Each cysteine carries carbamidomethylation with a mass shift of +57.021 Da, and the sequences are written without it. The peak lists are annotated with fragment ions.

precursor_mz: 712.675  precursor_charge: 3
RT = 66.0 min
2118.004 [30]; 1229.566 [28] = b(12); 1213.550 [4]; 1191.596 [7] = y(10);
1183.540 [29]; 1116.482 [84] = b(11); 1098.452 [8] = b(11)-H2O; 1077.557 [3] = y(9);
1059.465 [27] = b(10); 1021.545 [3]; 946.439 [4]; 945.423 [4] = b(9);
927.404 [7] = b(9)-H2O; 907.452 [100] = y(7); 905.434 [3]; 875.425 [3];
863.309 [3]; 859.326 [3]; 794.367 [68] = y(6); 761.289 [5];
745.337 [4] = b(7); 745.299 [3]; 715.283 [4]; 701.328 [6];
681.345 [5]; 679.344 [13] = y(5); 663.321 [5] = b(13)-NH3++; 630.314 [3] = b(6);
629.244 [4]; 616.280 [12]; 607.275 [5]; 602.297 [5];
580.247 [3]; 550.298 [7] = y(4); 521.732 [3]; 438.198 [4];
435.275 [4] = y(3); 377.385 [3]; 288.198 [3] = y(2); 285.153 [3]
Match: LSEKGDDEANGIIDEDFLR
P(correct): 0.99
Modified residues: none; Elemental formula: C90H142N24O36; Backbone bonds with an ion: 11 of 18; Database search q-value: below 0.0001; From protein: Lysine--tRNA ligase (lysS, A0A1M6S5N8); Residues: 438-456; Protein's organism: Flavobacterium johnsoniae; Precursor neutral mass: 2135.003 Da; Residues whose order the peaks leave open: L1-D6, E8-A9, L18-R19

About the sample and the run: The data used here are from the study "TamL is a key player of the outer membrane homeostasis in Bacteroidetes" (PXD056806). The sample originates from Flavobacterium johnsoniae. Sample conditions: medium: CYE medium. Digest: trypsin. Acquisition was done on timsTOF Pro.